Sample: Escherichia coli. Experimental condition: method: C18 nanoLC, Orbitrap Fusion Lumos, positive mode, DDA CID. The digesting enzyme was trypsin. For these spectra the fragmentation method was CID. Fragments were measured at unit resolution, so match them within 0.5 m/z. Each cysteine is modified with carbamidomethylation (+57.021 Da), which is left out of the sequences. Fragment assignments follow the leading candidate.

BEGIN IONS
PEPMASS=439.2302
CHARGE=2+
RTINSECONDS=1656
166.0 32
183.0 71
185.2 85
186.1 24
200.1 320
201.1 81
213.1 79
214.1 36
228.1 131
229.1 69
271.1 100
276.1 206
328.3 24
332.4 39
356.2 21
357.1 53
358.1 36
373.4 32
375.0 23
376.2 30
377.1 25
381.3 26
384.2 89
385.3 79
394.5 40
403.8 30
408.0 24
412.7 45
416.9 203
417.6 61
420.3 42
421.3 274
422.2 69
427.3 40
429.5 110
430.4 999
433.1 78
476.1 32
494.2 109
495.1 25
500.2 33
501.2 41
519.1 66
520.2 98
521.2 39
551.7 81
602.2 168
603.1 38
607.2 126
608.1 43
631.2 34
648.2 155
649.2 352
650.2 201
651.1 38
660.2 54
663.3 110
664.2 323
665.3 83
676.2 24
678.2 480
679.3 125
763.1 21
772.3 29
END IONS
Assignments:
183.0  b2-NH3
200.1  b2
271.1  b3
276.1  y2
356.2  a4
384.2  b4
430.4  parent-H2O^2+
476.1  y3-H2O
494.2  y3
495.1  y3 isotope
602.2  b5
603.1  b5 isotope
607.2  y4
608.1  y4 isotope
660.2  y5-H2O
678.2  y5
679.3  y5 isotope
Match: AQALW[Dioxidation]TR [high]
Elemental formula: C38H60N12O12; Calculated mass: 876.4454 Da; Protein match: Chaperone protein HtpG (htpG, P0A6Z5); Taxon: Escherichia coli; Neutral mass: 876.446 Da